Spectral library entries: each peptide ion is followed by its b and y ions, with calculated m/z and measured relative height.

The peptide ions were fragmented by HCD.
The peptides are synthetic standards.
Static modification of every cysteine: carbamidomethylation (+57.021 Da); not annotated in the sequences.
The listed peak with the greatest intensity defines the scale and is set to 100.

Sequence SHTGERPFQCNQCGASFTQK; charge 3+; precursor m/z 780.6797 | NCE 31
(225.098 m/z, 100) <b2>
(1058.470 m/z, 34) <y18(2+)>
(326.146 m/z, 23) <b3>
(1007.947 m/z, 21) <y17(2+)>
(898.409 m/z, 20) <y8>
(147.113 m/z, 20) <y1>
(738.378 m/z, 13) <y7>
(610.320 m/z, 8) <y5>
(1442.623 m/z, 6) <b12>
(523.287 m/z, 5) <y4>
(376.219 m/z, 5) <y3>
(681.357 m/z, 4) <y6>
(449.708 m/z, 4) <y8(2+)>
(865.860 m/z, 3) <b15(2+)>
(801.830 m/z, 3) <b13(2+)>
(520.749 m/z, 3) <b9(2+)>
(334.659 m/z, 3) <b6(2+)>
(657.786 m/z, 3) <b11(2+)>
(1097.463 m/z, 2) <b19(2+)>
(1033.434 m/z, 2) <b18(2+)>
(512.210 m/z, 2) <b5>
(909.376 m/z, 2) <b16(2+)>
(1575.668 m/z, 2) <y13>
(721.815 m/z, 2) <b12(2+)>
(668.311 m/z, 1) <b6>
(912.432 m/z, 1) <b8>
(830.341 m/z, 1) <b14(2+)>
(341.182 m/z, 1) <y6(2+)>
(1140.510 m/z, 1) <y10>
(1040.491 m/z, 1) <b9>

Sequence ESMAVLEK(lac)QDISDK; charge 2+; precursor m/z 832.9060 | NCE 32
(905.457 m/z, 100) <y7>
(147.113 m/z, 71) <y1>
(1147.584 m/z, 65) <y9>
(419.159 m/z, 56) <b4>
(348.122 m/z, 53) <b3>
(349.172 m/z, 36) <y3>
(217.082 m/z, 35) <b2>
(1034.500 m/z, 35) <y8>
(1246.652 m/z, 32) <y10>
(577.283 m/z, 30) <y5>
(1317.690 m/z, 28) <y11>
(623.830 m/z, 12) <y10(2+)>
(960.471 m/z, 12) <b8>
(705.341 m/z, 9) <y6>
(1448.730 m/z, 8) <y12>
(518.228 m/z, 6) <b5>
(453.232 m/z, 5) <y7(2+)>

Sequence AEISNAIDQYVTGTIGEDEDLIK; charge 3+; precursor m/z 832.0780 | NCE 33
(918.441 m/z, 100) <y8>
(201.087 m/z, 35) <b2>
(1290.642 m/z, 30) <y12>
(586.283 m/z, 22) <b6>
(1189.595 m/z, 21) <y11>
(1031.526 m/z, 20) <y9>
(1105.516 m/z, 14) <b10>
(861.420 m/z, 13) <y7>
(942.453 m/z, 13) <b9>
(732.377 m/z, 13) <y6>
(617.350 m/z, 12) <y5>
(147.113 m/z, 11) <y1>
(314.171 m/z, 9) <b3>
(488.308 m/z, 9) <y4>
(1132.573 m/z, 9) <y10>
(260.197 m/z, 9) <y2>
(373.281 m/z, 8) <y3>
(699.367 m/z, 8) <b7>
(1389.711 m/z, 6) <y13>
(187.144 m/z, 5) <y3(2+)>
(401.203 m/z, 5) <b4>
(814.394 m/z, 5) <b8>
(515.246 m/z, 4) <b5>
(1204.584 m/z, 4) <b11>
(1552.774 m/z, 2) <y14>
(516.266 m/z, 1) <y9(2+)>
(1305.632 m/z, 1) <b12>
(1463.701 m/z, 1) <b14>
(645.825 m/z, 1) <y12(2+)>
(1362.654 m/z, 1) <b13>
(898.433 m/z, 1) <y16(2+)>

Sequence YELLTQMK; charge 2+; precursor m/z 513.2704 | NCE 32
(733.428 m/z, 100) <y6>
(293.113 m/z, 95) <b2>
(147.113 m/z, 75) <y1>
(507.260 m/z, 58) <y4>
(620.344 m/z, 46) <y5>
(406.212 m/z, 31) <y3>
(862.470 m/z, 18) <y7>
(278.153 m/z, 11) <y2>
(748.388 m/z, 1) <b6>

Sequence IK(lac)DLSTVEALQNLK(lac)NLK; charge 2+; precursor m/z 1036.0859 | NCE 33
(429.234 m/z, 100) <b3>
(314.207 m/z, 39) <b2>
(1242.705 m/z, 35) <y10>
(1113.663 m/z, 29) <y9>
(1529.853 m/z, 25) <y13>
(574.356 m/z, 25) <y4>
(801.483 m/z, 22) <y6>
(1341.774 m/z, 21) <y11>
(929.541 m/z, 21) <y7>
(1042.625 m/z, 19) <y8>
(1442.821 m/z, 18) <y12>
(374.240 m/z, 18) <y3>
(1757.964 m/z, 14) <y15>
(147.113 m/z, 12) <y1>
(542.318 m/z, 12) <b4>
(687.440 m/z, 11) <y5>
(260.197 m/z, 7) <y2>
(1642.937 m/z, 5) <y14>
(1029.546 m/z, 3) <b9>
(557.335 m/z, 3) <y9(2+)>
(629.350 m/z, 3) <b5>

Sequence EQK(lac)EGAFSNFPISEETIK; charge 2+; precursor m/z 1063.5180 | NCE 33
(147.113 m/z, 100) <y1>
(706.359 m/z, 76) <y12(2+)>
(706.362 m/z, 76) <y6>
(916.499 m/z, 75) <y8>
(458.225 m/z, 63) <b3>
(258.108 m/z, 31) <b2>
(490.287 m/z, 27) <y4>
(260.197 m/z, 25) <y2>
(1264.642 m/z, 22) <y11>
(619.330 m/z, 22) <y5>
(361.245 m/z, 22) <y3>

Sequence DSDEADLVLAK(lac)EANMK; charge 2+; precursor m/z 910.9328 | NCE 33
(976.513 m/z, 100) <y8>
(863.429 m/z, 68) <y7>
(1075.582 m/z, 55) <y9>
(792.392 m/z, 49) <y6>
(592.276 m/z, 38) <y5>
(463.233 m/z, 38) <y4>
(392.196 m/z, 34) <y3>
(633.200 m/z, 33) <b6>
(318.093 m/z, 27) <b3>
(746.284 m/z, 27) <b7>
(1303.693 m/z, 25) <y11>
(447.136 m/z, 23) <b4>
(518.173 m/z, 23) <b5>
(1188.666 m/z, 16) <y10>
(203.066 m/z, 15) <b2>
(1374.730 m/z, 15) <y12>
(278.153 m/z, 14) <y2>
(845.352 m/z, 12) <b8>
(147.113 m/z, 11) <y1>
(615.298 m/z, 2) <b11(2+)>

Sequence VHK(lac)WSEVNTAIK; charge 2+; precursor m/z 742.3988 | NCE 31
(237.135 m/z, 100) <b2>
(437.251 m/z, 66) <b3>
(1247.663 m/z, 44) <y10>
(1047.547 m/z, 43) <y9>
(692.865 m/z, 31) <y11(2+)>
(147.113 m/z, 23) <y1>
(861.468 m/z, 22) <y8>
(260.197 m/z, 12) <y2>
(938.473 m/z, 9) <b7>
(546.325 m/z, 9) <y5>
(645.393 m/z, 7) <y6>
(432.282 m/z, 6) <y4>
(577.285 m/z, 5) <b9(2+)>
(774.436 m/z, 5) <y7>
(839.405 m/z, 5) <b6>
(624.335 m/z, 4) <y10(2+)>
(331.234 m/z, 4) <y3>
(1153.564 m/z, 3) <b9>
(526.762 m/z, 3) <b8(2+)>
(623.330 m/z, 3) <b4>
(1224.601 m/z, 2) <b10>
(469.740 m/z, 2) <b7(2+)>
(1052.516 m/z, 1) <b8>
(1337.685 m/z, 1) <b11>
(612.804 m/z, 1) <b10(2+)>
(669.346 m/z, 1) <b11(2+)>
(431.237 m/z, 1) <y8(2+)>
(1384.722 m/z, 1) <y11>

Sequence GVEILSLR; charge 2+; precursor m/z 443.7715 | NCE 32
(488.319 m/z, 100) <y4>
(601.403 m/z, 84) <y5>
(730.446 m/z, 62) <y6>
(286.140 m/z, 59) <b3>
(175.119 m/z, 45) <y1>
(157.097 m/z, 44) <b2>
(375.235 m/z, 38) <y3>
(399.224 m/z, 15) <b4>
(301.205 m/z, 12) <y5(2+)>
(244.663 m/z, 8) <y4(2+)>
(599.340 m/z, 3) <b6>
(365.727 m/z, 2) <y6(2+)>
(712.424 m/z, 1) <b7>
(288.203 m/z, 1) <y2>

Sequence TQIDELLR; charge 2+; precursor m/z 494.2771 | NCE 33
(758.441 m/z, 100) <y6>
(645.357 m/z, 54) <y5>
(230.114 m/z, 48) <b2>
(530.330 m/z, 31) <y4>
(175.119 m/z, 16) <y1>
(401.287 m/z, 12) <y3>
(288.203 m/z, 7) <y2>
(886.499 m/z, 4) <y7>
(343.198 m/z, 1) <b3>
(458.225 m/z, 1) <b4>